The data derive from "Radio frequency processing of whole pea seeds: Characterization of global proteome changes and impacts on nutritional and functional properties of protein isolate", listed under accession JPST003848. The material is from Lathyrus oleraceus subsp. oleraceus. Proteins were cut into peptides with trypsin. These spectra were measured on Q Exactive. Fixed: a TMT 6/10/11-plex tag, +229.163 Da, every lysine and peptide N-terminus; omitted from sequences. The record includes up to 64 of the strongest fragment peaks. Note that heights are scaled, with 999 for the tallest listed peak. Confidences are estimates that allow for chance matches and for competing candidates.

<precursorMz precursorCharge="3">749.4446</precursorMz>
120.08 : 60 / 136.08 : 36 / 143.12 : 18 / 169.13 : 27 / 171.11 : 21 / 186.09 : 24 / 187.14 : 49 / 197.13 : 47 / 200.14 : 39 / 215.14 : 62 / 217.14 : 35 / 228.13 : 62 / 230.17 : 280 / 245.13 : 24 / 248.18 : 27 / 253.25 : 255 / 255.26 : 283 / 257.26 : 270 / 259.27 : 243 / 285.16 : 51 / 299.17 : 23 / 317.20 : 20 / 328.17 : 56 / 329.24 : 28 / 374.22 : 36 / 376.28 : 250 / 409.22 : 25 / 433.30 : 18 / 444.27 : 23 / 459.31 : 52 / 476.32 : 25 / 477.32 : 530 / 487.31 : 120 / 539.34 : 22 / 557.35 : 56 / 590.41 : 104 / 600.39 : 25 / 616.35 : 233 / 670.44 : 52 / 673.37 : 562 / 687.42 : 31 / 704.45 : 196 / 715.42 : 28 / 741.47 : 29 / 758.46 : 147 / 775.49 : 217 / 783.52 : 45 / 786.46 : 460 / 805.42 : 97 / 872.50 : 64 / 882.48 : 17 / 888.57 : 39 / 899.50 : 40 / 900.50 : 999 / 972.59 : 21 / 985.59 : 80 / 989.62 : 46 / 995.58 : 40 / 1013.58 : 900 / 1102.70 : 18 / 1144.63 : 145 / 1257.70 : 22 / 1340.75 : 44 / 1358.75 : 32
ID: SGLEGLNLMLTLANITK (99%)
Explained intensity: 77%
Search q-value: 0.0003
Protein: p54 protein (p54, O49927)
Organism: Pisum sativum
Observed mass: 2245.312 Da
Stretches of unproven order: none
Ions assigned: 376.28: y1, 477.32: y2, 590.41: y3, 704.45: y4, 775.49: y5, 888.57: y6, 989.62: y7, 1102.70: y8, 317.20: b1, 374.22: b2, 487.31: b3, 616.35: b4, 673.37: b5, 786.46: b6, 900.50: b7, 1013.58: b8, 1144.63: b9, 1257.70: b10, 1358.75: b11, 687.42: y4-NH3, 758.46: y5-NH3, 972.59: y7-NH3, 995.58: b8-H2O, 1340.75: b11-H2O, 459.31: a3, 872.50: a7, 985.59: a8, 143.12: int(GL-CO), 171.11: int(GL), 186.09: int(AN), 187.14: int(LT-CO), 197.13: int(LT-H2O), 200.14: int(LN-CO), 215.14: int(LT), 217.14: int(LM-CO), 228.13: int(LN), 245.13: int(LM), 285.16: int(GLN), 299.17: int(LAN), 230.17: tag ion